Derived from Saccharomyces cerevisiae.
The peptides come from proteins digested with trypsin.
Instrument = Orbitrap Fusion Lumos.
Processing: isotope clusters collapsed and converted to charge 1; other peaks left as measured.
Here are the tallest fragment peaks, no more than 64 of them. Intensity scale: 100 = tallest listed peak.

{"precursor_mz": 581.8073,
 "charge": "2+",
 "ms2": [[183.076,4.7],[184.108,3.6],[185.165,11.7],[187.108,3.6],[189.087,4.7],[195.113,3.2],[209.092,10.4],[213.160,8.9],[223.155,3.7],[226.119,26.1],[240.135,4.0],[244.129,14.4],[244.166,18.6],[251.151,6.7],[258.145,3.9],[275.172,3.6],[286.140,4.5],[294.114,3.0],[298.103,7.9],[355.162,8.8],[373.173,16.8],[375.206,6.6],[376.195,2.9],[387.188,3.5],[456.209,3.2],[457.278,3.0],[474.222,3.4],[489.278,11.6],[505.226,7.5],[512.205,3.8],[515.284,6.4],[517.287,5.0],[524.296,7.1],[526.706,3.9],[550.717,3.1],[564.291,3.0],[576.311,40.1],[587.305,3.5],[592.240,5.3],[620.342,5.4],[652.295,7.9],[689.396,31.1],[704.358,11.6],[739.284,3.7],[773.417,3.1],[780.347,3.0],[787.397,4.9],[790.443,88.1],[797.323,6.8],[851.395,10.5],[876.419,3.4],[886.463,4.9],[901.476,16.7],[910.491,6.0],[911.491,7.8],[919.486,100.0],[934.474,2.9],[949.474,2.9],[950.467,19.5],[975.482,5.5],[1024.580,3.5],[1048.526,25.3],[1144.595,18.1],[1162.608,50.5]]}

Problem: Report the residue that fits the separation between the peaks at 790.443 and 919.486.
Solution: The two peaks differ by 129.043; this matches glutamate (E), residue mass 129.043.

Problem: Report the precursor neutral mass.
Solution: 1161.600 Da, from (m/z − 1.00728) × 2.

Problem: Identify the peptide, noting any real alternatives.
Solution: DKETLSLNSR
Est. probability: 99%

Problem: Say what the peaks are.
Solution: 226.12 b2-H2O, 240.14 int(KE-H2O), 244.13 b2, 258.15 int(KE), 355.16 b3-H2O, 373.17 b3, 376.20 y3, 456.21 b4-H2O, 474.22 b4, 489.28 y4, 524.30 y9++, 576.31 y5, 587.31 b5, 689.40 y6, 773.42 y7-NH3, 790.44 y7, 919.49 y8, 1162.61 prec

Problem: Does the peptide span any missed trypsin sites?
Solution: 1 in total, after K2.

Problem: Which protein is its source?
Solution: Protein CASP (COY1, P34237), residues 34 to 43.

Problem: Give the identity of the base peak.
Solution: m/z 919.486 is due to y8, that is, the last 8 residues (ETLSLNSR), charge 1+.